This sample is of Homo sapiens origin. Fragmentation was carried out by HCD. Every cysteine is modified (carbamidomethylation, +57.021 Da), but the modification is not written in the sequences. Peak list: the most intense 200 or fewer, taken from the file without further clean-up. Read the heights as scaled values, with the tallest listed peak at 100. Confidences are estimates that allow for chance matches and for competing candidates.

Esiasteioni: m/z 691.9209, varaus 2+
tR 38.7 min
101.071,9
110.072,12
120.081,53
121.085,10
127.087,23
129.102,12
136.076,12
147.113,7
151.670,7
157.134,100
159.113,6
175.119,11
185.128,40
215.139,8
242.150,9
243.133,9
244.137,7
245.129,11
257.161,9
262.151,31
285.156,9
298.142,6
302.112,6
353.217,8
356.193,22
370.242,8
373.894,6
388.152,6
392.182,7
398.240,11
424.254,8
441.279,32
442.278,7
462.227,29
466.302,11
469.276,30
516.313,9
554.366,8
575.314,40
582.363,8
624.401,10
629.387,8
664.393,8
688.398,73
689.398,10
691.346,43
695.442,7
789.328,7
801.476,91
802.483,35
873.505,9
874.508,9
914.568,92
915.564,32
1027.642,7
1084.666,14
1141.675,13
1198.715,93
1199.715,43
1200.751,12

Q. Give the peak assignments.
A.
| m/z | ion |
|---|---|
| 157.134 | a_2 |
| 175.119 | y_1 |
| 185.128 | b_2 |
| 242.150 | b_3 |
| 245.129 | y_2-NH3 |
| 262.151 | y_2 |
| 285.156 | int LGGG |
| 356.193 | b_5 |
| 441.279 | a_6 |
| 442.278 | a_6 M+1 |
| 462.227 | y_4 |
| 469.276 | b_6 |
| 554.366 | a_7 |
| 575.314 | y_5 |
| 582.363 | b_7 |
| 688.398 | y_6 |
| 689.398 | y_6 M+1 |
| 695.442 | b_8 |
| 801.476 | y_7 |
| 802.483 | y_7 M+1 |
| 914.568 | y_8 |
| 915.564 | y_8 M+1 |
| 1027.642 | y_9 |
| 1084.666 | y_10 |
| 1198.715 | y_12 |
| 1199.715 | y_12 M+1 |

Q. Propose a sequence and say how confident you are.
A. ALGGGLLLLLAESR
ID confidence: 99%
Lower-ranked matches: none